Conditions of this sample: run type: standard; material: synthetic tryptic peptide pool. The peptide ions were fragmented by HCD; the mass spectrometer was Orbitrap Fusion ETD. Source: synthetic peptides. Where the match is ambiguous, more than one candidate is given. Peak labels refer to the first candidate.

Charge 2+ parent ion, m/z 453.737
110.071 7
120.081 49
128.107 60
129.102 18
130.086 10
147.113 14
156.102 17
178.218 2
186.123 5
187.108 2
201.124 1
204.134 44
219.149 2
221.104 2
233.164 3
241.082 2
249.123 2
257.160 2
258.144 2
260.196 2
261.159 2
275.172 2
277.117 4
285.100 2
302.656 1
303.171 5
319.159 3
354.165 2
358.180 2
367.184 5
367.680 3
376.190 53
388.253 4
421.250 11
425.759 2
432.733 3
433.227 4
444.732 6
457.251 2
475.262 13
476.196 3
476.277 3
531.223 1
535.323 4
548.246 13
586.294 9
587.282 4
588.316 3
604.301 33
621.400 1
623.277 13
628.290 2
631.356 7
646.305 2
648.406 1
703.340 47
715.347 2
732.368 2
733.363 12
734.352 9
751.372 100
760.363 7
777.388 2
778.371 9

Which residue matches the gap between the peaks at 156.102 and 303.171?
gap=147.069; residue=phenylalanine (F); residue mass=147.068

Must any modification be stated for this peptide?
Yes. Present: acetylation on the N-terminus.

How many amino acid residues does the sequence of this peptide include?
7 residues in total.

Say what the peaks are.
| m/z | ion |
|---|---|
| 147.113 | y(1) +K |
| 204.134 | y(2) +G |
| 319.159 | y(3) +D |
| 475.262 | y(4) +R |
| 604.301 | y(5) +E |
| 302.656 | y(5) 2+ |
| 751.372 | y(6) +F |
| 376.190 | y(6) 2+ |
| 156.102 | b(1) +[Acetyl]-L |
| 303.171 | b(2) +F |
| 588.316 | b(4) +ER |
| 703.340 | b(5) +D |
| 760.363 | b(6) +G |
| 129.102 | y(1)-H2O |
| 130.086 | y(1)-NH3 |
| 186.123 | y(2)-H2O |
| 187.108 | y(2)-NH3 |
| 457.251 | y(4)-H2O |
| 586.294 | y(5)-H2O |
| 587.282 | y(5)-NH3 |
| 733.363 | y(6)-H2O |
| 734.352 | y(6)-NH3 |
| 367.184 | y(6)-H2O 2+ |
| 367.680 | y(6)-NH3 2+ |
| 128.107 | a(1) |
| 732.368 | a(6) |
| 444.732 | parent-H2O 2+ |
| 249.123 | int FE-CO |
| 277.117 | int FE |
| 548.246 | int FERD |
| 120.081 | F immonium |

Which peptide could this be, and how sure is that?
1. [Acetyl]-LFERDGK, fairly high, 85%

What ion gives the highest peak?
m/z 751.372 is assigned as y(6), that is, the last 6 residues (FERDGK), charge 1+.